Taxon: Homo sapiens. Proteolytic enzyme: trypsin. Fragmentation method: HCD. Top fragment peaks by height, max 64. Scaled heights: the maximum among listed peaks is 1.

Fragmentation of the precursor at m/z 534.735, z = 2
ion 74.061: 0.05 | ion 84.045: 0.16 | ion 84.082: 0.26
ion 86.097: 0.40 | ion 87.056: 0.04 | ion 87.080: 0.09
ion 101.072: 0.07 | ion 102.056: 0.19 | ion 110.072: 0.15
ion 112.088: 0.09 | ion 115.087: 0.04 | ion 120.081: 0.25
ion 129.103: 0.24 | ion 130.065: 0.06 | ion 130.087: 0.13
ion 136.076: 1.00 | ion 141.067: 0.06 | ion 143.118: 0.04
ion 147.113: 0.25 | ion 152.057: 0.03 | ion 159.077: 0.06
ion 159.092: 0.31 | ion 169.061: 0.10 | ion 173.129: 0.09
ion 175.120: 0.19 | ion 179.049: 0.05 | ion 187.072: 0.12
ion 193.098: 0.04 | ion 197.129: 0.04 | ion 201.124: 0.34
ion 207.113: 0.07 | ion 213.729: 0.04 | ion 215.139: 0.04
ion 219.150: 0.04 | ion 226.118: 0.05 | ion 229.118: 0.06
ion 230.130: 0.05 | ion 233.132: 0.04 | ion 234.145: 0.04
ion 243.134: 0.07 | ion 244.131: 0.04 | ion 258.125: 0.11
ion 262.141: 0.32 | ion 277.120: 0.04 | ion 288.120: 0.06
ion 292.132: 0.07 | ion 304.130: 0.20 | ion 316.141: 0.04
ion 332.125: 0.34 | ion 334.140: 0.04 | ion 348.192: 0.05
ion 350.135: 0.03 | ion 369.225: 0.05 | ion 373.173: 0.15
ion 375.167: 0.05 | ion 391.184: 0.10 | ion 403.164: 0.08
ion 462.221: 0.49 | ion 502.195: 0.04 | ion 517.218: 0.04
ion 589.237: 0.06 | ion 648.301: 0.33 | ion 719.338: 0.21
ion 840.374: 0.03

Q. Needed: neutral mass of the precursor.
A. First m/z − 1.00728, then × 2: 1067.455 Da.

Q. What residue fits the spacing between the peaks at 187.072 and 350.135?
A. The spacing comes out at 163.063. That corresponds to tyrosine (Y), residue mass 163.063.

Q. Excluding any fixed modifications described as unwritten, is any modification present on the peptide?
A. Modifications to report: none.

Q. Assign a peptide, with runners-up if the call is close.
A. EGYAWAEDK
Conf.: 0.99

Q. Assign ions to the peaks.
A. 84.045 imm(E-H2O); 84.082 imm(K-NH3); 102.056 a1; 129.103 y1-H2O; 130.087 y1-NH3; 136.076 imm(Y); 147.113 y1; 159.077 a2; 159.092 imm(W); 169.061 b2-H2O; 187.072 b2; 230.130 int. AW-CO; 244.131 y2-H2O; 258.125 int. AW; 262.141 y2; 292.132 int. GYA; 316.141 y5-NH3^2; 332.125 b3-H2O; 350.135 b3; 373.173 y3-H2O; 391.184 y3; 403.164 b4-H2O; 462.221 y4; 502.195 int. WAED; 589.237 b5-H2O; 648.301 y5; 719.338 y6

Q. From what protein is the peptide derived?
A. RNA-splicing ligase RtcB homolog (RTCB, Q9Y3I0), residues 182 to 190.

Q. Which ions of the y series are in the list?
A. y1, y2, y3, y4, y5 and y6.

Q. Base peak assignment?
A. m/z 136.076, ion imm(Y), the immonium ion of tyrosine.